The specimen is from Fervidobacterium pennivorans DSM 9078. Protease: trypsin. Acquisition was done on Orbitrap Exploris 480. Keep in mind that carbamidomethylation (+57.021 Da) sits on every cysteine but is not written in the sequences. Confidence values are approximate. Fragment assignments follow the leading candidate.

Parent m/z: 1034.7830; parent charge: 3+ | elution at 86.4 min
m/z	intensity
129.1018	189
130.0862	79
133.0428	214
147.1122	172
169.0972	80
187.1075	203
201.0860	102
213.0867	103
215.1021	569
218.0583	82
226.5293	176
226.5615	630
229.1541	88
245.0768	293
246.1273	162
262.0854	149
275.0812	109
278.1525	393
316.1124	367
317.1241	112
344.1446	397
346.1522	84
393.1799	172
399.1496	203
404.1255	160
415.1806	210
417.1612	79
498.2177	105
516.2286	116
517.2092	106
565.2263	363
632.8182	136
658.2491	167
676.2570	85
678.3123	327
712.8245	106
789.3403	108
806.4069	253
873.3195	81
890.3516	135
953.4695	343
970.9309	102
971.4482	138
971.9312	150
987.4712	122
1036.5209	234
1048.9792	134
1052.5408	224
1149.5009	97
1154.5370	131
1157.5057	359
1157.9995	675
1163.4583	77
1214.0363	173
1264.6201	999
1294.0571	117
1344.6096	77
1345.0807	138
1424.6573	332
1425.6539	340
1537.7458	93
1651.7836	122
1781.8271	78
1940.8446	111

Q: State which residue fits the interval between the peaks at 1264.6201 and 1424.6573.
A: The gap equals 160.0372 and corresponds to cysteine (C) with carbamidomethylation, which has a residue mass of 160.0306.

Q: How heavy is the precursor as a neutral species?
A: 3101.327 Da, found by subtracting 1.00728 from the m/z and multiplying the difference by 3.

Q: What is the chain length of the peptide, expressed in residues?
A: A total of 27 residues.

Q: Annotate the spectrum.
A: y1 +K 147.11 | y2 +M 278.15 | y3 +D 393.18 | y5 +GD 565.23 | y6 +L 678.31 | y7 +K 806.41 | y8 +F 953.47 | y9 +V 1052.54 | y11 +PD 1264.62 | y11^2 632.82 | y12 +C 1424.66 | y12^2 712.82 | y13 +L 1537.75 | y14 +N 1651.78 | y16 +CE 1940.84 | y16^2 970.93 | y18^2 +GV 1048.98 | y20^2 +GC 1157.51 | y21^2 +I 1214.04 | y22^2 +C 1294.06 | b2 +VD 215.10 | b3 +E 344.14 | b4 +A 415.18 | b5 +T 516.23 | b6 +C 676.26 | b7 +I 789.34 | y1-H2O 129.10 | y1-NH3 130.09 | b5-H2O 498.22 | b6-H2O 658.25 | a2 187.11 | internal-EA 201.09 | internal-PD 213.09 | internal-GC 218.06 | internal-DE 245.08 | internal-TC 262.09 | internal-GCG 275.08 | internal-DEA 316.11 | internal-CGV 317.12 | internal-CEN 404.13 | internal-DEAT 417.16 | internal-CENL 517.21 | imm. C(cam) 133.04 | y20^2 isotope 1158.00 | y12 isotope 1425.65

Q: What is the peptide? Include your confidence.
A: VDEATCIGCGVCENLCPDVFKLGDDMK (prob. 0.99)

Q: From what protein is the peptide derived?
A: Ferredoxin (Ferpe_0002, H9U9H2), residues 5 to 31.